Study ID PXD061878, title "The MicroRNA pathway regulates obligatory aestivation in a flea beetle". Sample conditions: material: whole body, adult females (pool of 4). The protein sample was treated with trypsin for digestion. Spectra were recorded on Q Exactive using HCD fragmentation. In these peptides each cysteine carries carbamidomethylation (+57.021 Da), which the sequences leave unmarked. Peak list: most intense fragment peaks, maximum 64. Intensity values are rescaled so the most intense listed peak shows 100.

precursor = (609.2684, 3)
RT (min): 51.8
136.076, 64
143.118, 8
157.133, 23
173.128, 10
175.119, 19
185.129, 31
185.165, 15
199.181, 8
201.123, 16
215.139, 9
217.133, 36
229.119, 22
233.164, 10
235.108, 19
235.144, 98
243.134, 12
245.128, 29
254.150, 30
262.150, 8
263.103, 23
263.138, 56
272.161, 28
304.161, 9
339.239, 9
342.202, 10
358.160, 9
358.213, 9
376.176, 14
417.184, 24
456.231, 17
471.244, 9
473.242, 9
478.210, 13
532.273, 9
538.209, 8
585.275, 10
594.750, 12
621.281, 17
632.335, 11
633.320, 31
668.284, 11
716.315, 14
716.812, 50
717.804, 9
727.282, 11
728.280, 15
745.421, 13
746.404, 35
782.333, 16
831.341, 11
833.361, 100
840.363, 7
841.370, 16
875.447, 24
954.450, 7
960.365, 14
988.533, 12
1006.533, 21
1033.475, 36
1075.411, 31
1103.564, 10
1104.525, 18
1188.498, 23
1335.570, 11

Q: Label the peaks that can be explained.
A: y1+ (175.119), y2+ (262.150), y4+ (456.231), y5+ (585.275), y6+ (716.315), y7+ (831.341), y9+ (1075.411), y9++ (538.209), y10+ (1188.498), y10++ (594.750), y11+ (1335.570), y11++ (668.284), y12++ (716.812), y12+++ (478.210), y13++ (782.333), b2+ (263.138), b2-H2O+ (245.128), a2+ (235.144), int LDE (358.160), int PFL (358.213), int PFLD (473.242), immonium Y (136.076)

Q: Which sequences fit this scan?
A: YVMPFLDEDMEGHSR (firm)
Likely interfering peptide: LDLELTVEER (2+), giving b2+ (229.119), y2+ (304.161), b3+ (342.202), b4+ (471.244), y4+ (532.273), y5+ (633.320), y6+ (746.404), y7+ (875.447), y8+ (988.533), y9+ (1103.564)